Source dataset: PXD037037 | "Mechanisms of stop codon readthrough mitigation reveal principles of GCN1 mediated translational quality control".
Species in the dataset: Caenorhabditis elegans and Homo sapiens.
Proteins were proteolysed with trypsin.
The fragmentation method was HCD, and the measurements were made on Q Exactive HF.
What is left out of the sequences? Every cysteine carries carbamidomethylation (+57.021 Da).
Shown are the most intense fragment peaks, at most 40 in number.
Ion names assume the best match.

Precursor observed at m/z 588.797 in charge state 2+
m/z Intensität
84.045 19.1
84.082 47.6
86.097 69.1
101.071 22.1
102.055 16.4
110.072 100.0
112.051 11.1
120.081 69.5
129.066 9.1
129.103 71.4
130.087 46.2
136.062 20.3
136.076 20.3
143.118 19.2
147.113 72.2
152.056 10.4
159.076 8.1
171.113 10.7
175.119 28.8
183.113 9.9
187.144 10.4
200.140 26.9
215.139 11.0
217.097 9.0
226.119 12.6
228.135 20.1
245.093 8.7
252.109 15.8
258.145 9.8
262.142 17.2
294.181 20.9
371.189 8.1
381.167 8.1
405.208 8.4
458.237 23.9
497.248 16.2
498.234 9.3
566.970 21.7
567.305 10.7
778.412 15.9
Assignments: {"147.113": "y(1) +K", "294.181": "y(2) +F", "778.412": "y(6)", "458.237": "y(7)(2+) +H", "129.103": "y(1)-18", "130.087": "y(1)-17", "405.208": "y(3)-17", "245.093": "b(2)-17", "381.167": "b(3)-18", "371.189": "a(3)", "200.140": "int. NL-28", "228.135": "int. NL", "252.109": "int. NH", "84.045": "imm(E-18)", "84.082": "imm(K-17)", "86.097": "imm(L/I)", "101.071": "imm(Q)", "102.055": "imm(E)", "110.072": "imm(H)", "120.081": "imm(F)"}
Best candidate: FNHNLEQFK 98%
Theoretical neutral mass: 1175.5724 Da
Bond coverage: 4 of 8
Taxon: Caenorhabditis elegans
Measured neutral mass: 1175.579 Da
Residues whose order the peaks leave open: F1-N2, N4-Q7